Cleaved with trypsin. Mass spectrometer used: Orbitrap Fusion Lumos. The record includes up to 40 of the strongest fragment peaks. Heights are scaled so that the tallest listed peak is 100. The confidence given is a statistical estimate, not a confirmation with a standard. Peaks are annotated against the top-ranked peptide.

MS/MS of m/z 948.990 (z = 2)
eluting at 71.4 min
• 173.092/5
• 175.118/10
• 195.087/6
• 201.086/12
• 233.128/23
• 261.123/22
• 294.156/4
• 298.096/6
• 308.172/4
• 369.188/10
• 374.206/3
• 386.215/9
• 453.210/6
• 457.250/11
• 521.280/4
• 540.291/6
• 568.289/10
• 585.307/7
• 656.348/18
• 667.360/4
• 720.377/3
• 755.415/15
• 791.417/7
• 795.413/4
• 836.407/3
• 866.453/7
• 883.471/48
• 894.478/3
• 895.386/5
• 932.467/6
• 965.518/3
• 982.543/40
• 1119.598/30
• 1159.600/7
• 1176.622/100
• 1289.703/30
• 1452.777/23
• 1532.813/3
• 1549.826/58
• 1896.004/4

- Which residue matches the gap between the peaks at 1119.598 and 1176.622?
  Between the peaks lies a gap of 57.024, matching glycine (G), for which the residue mass is 57.021.

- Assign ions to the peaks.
  1176.622 → y11
1549.826 → y14
883.471 → y8
982.543 → y9
1119.598 → y10
1289.703 → y12
1452.777 → y13
233.128 → internal PY-CO
261.123 → internal PY
656.348 → y6
755.415 → y7
201.086 → b2
457.250 → y4
175.118 → y1
568.289 → y5-NH3
369.188 → y3-NH3
386.215 → y3
866.453 → y8-NH3
585.307 → y5
1159.600 → y11-NH3
195.087 → internal GH
173.092 → a2
294.156 → internal GHV
308.172 → internal IGH
667.360 → internal PYIGHV
965.518 → y9-NH3
374.206 → internal PYI
1532.813 → y14-NH3

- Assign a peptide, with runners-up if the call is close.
  #1 EAFPYIGHVQVAQAPNR, confident

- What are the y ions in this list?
  y1, y3, y4, y5, y6, y7, y8, y9, y10, y11, y12, y13 and y14.